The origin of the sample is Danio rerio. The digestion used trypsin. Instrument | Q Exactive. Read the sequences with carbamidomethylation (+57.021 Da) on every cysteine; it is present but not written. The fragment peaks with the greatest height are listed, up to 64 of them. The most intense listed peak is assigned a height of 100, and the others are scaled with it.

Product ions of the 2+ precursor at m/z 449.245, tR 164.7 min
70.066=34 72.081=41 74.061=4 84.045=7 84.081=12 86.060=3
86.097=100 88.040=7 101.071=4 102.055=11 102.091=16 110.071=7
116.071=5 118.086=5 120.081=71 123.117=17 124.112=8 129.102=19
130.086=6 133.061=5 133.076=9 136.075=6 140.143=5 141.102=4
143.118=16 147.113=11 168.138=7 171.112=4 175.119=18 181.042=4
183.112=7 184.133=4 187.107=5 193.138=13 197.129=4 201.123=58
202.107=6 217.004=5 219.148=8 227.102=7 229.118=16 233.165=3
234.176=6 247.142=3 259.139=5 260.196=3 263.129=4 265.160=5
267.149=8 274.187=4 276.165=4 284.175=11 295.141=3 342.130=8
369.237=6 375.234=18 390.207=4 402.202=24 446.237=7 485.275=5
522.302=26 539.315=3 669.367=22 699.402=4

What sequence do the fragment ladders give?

The precursor appears at m/z 449.245 with charge 2+; its neutral mass is 896.475 Da.

y ions read from the C-terminal end; the starting point is water plus a proton (19.018):
y1 175.119: +156.101 = R
y2 276.165: +101.046 = T
y3 375.234: +99.069 = V
y4 522.302: +147.068 = F
y5 669.367: +147.065 = F
From the end of the y ladder to the whole peptide (MH+): 228.12 = a gap consistent with D + L/I, or E + V

That gives [228.12]FFVTR; these steps do not settle the rest.

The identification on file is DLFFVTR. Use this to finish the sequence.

- DL: calculated 228.111, observed 228.12
Whole peptide: calculated 896.476 Da, measured 896.475.

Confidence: 0.99
Peaks accounted for: 72.081 Imm-V; 74.061 Imm-T; 86.097 Imm-L/I; 88.040 a1; 120.081 Imm-F; 175.119 y1; 201.123 a2; 219.148 internal FV-CO; 229.118 b2; 247.142 internal FV; 259.139 y2-NH3; 267.149 internal FF-CO; 276.165 y2; 295.141 internal FF; 375.234 y3; 522.302 y4; 669.367 y5